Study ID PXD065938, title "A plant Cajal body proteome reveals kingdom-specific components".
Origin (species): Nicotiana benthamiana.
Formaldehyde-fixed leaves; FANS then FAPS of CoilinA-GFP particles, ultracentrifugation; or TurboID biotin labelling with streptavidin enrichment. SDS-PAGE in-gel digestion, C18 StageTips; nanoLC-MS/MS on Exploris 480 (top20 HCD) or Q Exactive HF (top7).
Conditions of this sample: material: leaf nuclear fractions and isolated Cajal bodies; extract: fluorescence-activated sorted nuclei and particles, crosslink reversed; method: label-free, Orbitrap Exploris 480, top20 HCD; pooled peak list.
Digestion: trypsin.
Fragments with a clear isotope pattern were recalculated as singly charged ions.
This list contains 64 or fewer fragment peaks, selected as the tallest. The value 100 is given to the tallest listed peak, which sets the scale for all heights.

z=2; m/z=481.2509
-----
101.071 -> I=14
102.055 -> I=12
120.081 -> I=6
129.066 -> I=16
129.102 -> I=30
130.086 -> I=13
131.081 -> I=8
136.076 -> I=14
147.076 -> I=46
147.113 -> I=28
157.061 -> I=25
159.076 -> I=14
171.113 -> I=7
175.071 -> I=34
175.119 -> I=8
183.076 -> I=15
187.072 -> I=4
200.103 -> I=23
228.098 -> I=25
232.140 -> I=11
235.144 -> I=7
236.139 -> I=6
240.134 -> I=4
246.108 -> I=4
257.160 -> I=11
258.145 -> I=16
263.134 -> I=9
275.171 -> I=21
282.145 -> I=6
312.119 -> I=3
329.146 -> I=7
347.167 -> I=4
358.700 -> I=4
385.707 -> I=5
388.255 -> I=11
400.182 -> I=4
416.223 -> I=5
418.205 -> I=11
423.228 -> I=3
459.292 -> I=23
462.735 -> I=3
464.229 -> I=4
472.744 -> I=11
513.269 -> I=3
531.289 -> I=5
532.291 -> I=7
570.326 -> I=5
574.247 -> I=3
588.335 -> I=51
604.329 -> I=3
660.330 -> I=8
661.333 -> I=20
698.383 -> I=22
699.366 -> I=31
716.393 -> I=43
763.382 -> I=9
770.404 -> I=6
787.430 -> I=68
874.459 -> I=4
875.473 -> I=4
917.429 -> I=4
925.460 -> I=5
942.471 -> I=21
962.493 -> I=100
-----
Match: SSAQEAIQK, 0.99
Mods: none
Monoisotopic mass: 960.4876 Da
Precursor mass error: -0.4 ppm
Backbone bonds with an ion: 8 of 8
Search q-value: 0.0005
Stretches of unproven order: none
Identified fragments:
-----
101.071 -> I=14 Imm-Q
102.055 -> I=12 Imm-E
120.081 -> I=6 unknown
129.066 -> I=16 unknown
129.102 -> I=30 y1-H2O
130.086 -> I=13 y1-NH3
131.081 -> I=8 internal SA-CO
136.076 -> I=14 unknown
147.076 -> I=46 a2
147.113 -> I=28 y1
157.061 -> I=25 b2-H2O
159.076 -> I=14 internal SA
171.113 -> I=7 unknown
175.071 -> I=34 b2
175.119 -> I=8 unknown
183.076 -> I=15 unknown
187.072 -> I=4 unknown
200.103 -> I=23 internal AQ
228.098 -> I=25 b3-H2O
232.140 -> I=11 unknown
235.144 -> I=7 unknown
236.139 -> I=6 unknown
240.134 -> I=4 unknown
246.108 -> I=4 b3
257.160 -> I=11 y2-H2O
258.145 -> I=16 y2-NH3
263.134 -> I=9 unknown
275.171 -> I=21 y2
282.145 -> I=6 unknown
312.119 -> I=3 unknown
329.146 -> I=7 internal AQE
347.167 -> I=4 unknown
358.700 -> I=4 y6^2
385.707 -> I=5 y7-NH3^2
388.255 -> I=11 y3
400.182 -> I=4 internal AQEA
416.223 -> I=5 unknown
418.205 -> I=11 unknown
423.228 -> I=3 unknown
459.292 -> I=23 y4
462.735 -> I=3 unknown
464.229 -> I=4 unknown
472.744 -> I=11 unknown
513.269 -> I=3 unknown
531.289 -> I=5 unknown
532.291 -> I=7 unknown
570.326 -> I=5 y5-H2O
574.247 -> I=3 b6
588.335 -> I=51 y5
604.329 -> I=3 unknown
660.330 -> I=8 unknown
661.333 -> I=20 unknown
698.383 -> I=22 y6-H2O
699.366 -> I=31 y6-NH3
716.393 -> I=43 y6
763.382 -> I=9 unknown
770.404 -> I=6 y7-NH3
787.430 -> I=68 y7
874.459 -> I=4 y8
875.473 -> I=4 unknown
917.429 -> I=4 unknown
925.460 -> I=5 unknown
942.471 -> I=21 unknown
962.493 -> I=100 unknown
-----